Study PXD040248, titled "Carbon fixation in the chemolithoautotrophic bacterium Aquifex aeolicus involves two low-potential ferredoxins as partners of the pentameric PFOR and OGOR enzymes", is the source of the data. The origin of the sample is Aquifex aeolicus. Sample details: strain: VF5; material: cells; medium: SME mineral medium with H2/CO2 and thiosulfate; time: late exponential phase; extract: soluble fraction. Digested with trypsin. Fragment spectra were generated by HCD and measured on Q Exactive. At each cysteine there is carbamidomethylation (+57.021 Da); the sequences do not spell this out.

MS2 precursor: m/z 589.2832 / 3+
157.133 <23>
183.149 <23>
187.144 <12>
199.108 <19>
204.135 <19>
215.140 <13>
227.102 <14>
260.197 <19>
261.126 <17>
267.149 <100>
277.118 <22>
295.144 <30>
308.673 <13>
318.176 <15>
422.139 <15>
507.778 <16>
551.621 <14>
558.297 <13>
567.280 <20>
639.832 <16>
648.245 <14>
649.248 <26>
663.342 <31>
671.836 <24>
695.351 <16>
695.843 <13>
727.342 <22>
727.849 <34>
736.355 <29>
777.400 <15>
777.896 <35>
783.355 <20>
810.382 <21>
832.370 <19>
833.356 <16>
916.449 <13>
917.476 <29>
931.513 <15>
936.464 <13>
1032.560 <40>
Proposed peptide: FFEYM[Oxidation]TDEAKEVIK - 90%
PTMs: oxidation on M5 | Calculated monoisotopic mass: 1764.8280 Da | Precursor error: -0.2 ppm | Explained intensity: 44% | Bond coverage: 6 of 13 | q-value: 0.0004 | Protein match: Ferredoxin oxidoreductase beta subunit (forB1, O67255) | Neutral mass: 1764.828 Da
Explained peaks:
y2	260.197
y8	931.513
y9	1032.560
y11++	671.836
y12++	736.355
b2	295.144
b13++	810.382
y9-H2O++	507.778
y11-CH4SO++	639.832
y12-H2O++	727.342
y12-NH3++	727.849
a2	267.149
internal FE	277.118
Likely co-fragmented peptide: M[Oxidation]SHEFIAFTDYGEAK [z=3] - y5 567.280, b5 648.245, y7 783.355, b7 832.370